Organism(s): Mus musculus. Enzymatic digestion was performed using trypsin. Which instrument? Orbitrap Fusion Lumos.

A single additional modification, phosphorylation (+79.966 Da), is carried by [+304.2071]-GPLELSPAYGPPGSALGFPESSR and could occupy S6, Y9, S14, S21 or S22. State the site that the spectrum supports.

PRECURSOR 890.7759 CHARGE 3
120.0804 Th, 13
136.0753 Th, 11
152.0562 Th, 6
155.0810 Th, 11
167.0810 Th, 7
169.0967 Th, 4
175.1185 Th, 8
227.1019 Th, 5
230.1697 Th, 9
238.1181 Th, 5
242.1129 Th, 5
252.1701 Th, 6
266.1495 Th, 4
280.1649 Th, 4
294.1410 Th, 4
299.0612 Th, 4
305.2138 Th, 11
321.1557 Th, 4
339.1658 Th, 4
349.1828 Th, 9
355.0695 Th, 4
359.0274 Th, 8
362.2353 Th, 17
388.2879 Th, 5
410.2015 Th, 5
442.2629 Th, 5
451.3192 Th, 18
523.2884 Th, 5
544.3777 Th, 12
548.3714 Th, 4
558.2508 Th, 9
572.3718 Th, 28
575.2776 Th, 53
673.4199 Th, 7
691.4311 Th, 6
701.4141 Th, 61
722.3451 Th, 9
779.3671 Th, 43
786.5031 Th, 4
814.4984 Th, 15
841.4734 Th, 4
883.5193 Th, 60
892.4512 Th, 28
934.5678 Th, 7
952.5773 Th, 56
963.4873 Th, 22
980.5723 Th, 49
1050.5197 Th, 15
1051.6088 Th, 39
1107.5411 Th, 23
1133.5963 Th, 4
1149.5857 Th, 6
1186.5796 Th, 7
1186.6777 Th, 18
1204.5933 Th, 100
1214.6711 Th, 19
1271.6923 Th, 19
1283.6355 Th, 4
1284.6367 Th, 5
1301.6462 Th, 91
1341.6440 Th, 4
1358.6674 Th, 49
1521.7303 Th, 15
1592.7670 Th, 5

The answer is S6, corresponding to [+304.2071]-GPLELS[+79.9663]PAYGPPGSALGFPESSR. The ions b(8) at 1149.5857, y(15) at 1521.7303 and y(16) at 1592.7670 fit S6 and not Y9. The ion evidence from y(12) at 1204.5933, y(13) at 1301.6462 and y(14) at 1358.6674 matches a modified S6 and not a modification on S14. With the modification on S6 there is a fit to y(5) at 575.2776, y(12) at 1204.5933 and y(13) at 1301.6462; with it on S21 there is not.

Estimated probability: 0.99
Peak identities: 120.0804 = immonium F, 136.0753 = immonium Y, 155.0810 = internal GP, 169.0967 = internal PA, 175.1185 = y(1), 227.1019 = internal PE, 242.1129 = internal PGS, 305.2138 = intact tag, 339.1658 = internal PPGS, 349.1828 = y(3), 362.2353 = b(1), 410.2015 = internal PPGSA, 523.2884 = internal PPGSAL, 544.3777 = a(3), 558.2508 = y(5)-NH3, 572.3718 = b(3), 575.2776 = y(5), 673.4199 = a(4), 701.4141 = b(4), 722.3451 = y(6), 779.3671 = y(7), 786.5031 = a(5), 814.4984 = b(5), 883.5193 = b(6)-H3PO4, 892.4512 = y(8), 963.4873 = y(9), 980.5723 = b(7)-H3PO4, 1050.5197 = y(10), 1051.6088 = b(8)-H3PO4, 1107.5411 = y(11), 1149.5857 = b(8), 1186.5796 = y(12)-H2O, 1204.5933 = y(12), 1214.6711 = b(9)-H3PO4, 1271.6923 = b(10)-H3PO4, 1283.6355 = y(13)-H2O, 1284.6367 = y(13)-H2O+i, 1301.6462 = y(13), 1341.6440 = y(14)-NH3, 1358.6674 = y(14), 1521.7303 = y(15), 1592.7670 = y(16)